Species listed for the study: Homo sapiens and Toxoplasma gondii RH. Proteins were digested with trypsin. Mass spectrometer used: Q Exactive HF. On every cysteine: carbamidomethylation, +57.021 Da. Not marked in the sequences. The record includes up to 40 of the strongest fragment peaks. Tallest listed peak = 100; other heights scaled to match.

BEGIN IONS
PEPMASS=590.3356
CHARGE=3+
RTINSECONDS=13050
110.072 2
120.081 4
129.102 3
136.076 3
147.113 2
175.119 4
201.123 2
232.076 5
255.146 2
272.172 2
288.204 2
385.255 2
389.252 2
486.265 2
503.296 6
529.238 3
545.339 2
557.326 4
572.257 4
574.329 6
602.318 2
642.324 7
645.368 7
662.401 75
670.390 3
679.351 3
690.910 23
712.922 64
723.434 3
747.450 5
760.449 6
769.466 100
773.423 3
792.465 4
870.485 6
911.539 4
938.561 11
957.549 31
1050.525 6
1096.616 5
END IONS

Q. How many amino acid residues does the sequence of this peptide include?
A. Residue count: 15.

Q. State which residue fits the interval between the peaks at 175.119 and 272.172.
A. Gap 97.053: proline (P), residue mass 97.053.

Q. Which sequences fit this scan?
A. ACITPLRPLSQFLPR, 0.99

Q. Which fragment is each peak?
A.
ion	m/z
imm. F	120.08
y1	175.12
int(LS)	201.12
b2	232.08
y2-NH3	255.15
y2	272.17
y3	385.26
y9^2+	557.33
y11^2+	662.40
y12^2+	712.92
y13-H2O^2+	760.45
y13^2+	769.47
y8	957.55
y9-NH3	1096.62